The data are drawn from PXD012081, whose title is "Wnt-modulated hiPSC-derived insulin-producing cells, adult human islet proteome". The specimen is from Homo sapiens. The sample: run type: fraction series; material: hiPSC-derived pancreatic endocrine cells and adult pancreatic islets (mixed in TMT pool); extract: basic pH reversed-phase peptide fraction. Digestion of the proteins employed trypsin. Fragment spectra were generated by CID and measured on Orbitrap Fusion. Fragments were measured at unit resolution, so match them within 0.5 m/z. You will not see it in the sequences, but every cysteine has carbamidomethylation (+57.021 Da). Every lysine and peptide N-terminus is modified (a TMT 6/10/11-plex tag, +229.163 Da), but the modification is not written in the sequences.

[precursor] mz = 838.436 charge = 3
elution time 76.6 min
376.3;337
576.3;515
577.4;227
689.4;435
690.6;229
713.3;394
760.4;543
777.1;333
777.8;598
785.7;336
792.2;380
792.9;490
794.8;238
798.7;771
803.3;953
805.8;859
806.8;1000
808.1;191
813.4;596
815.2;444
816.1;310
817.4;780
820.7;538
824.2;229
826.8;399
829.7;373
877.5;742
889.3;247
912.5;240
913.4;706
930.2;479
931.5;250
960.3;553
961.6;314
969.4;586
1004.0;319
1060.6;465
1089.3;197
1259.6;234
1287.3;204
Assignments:
y1 376.3
y3 576.3
y4 689.4
y5 760.4
y6 889.3
y8 1089.3
y13++ 792.9
b6 815.2
b7 930.2
b11 1287.3
b12++ 713.3
b13++ 777.8
b15++ 877.5
b17++ 969.4
b16++ or b7-NH3 913.4
y7 or b17-H2O++ 960.3
y3 M+1 577.4
Suggested sequence: DQGLGDN[Deamidated]GATQHEAEALSLK
Conf.: 0.80